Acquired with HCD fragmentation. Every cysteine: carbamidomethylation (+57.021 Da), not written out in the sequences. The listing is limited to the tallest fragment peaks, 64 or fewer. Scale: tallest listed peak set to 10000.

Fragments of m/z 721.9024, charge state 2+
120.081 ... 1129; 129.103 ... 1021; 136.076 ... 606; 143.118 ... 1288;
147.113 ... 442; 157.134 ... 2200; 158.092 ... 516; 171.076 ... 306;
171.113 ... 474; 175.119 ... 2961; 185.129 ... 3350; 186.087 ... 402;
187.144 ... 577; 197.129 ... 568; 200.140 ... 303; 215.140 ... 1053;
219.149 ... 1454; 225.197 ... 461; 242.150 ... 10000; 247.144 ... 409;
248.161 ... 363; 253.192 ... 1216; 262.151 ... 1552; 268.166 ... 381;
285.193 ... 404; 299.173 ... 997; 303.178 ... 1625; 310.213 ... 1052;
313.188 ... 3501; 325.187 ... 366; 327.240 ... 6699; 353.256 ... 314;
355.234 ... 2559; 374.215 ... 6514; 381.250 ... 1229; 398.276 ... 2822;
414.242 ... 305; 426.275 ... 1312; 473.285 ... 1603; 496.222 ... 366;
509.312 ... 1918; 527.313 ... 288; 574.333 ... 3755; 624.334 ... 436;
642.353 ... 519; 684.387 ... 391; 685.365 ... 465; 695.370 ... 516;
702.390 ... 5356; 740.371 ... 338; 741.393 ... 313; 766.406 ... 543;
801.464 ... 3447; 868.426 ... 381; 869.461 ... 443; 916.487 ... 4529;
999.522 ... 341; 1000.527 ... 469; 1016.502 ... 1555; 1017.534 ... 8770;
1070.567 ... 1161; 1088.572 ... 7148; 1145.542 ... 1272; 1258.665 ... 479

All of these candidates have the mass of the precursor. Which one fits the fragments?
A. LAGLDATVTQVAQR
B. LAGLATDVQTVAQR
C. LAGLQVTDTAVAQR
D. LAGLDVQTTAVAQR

(B)

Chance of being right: 0.99
Peak labels:
mz,ion
143.118,internal GL-CO
157.134,a(2)+
158.092,y(1)-NH3+
171.113,internal GL
175.119,y(1)+
185.129,b(2)+
242.150,b(3)+
299.173,internal VAQ
303.178,y(2)+
313.188,internal AGLA
327.240,a(4)+
355.234,b(4)+
374.215,y(3)+
398.276,a(5)+
426.275,b(5)+
473.285,y(4)+
509.312,b(6)-H2O+
574.333,y(5)+
624.334,b(7)-H2O+
642.353,b(7)+
684.387,y(6)-H2O+
685.365,y(6)-NH3+
702.390,y(6)+
801.464,y(7)+
916.487,y(8)+
999.522,y(9)-H2O+
1017.534,y(9)+
1070.567,y(10)-H2O+
1088.572,y(10)+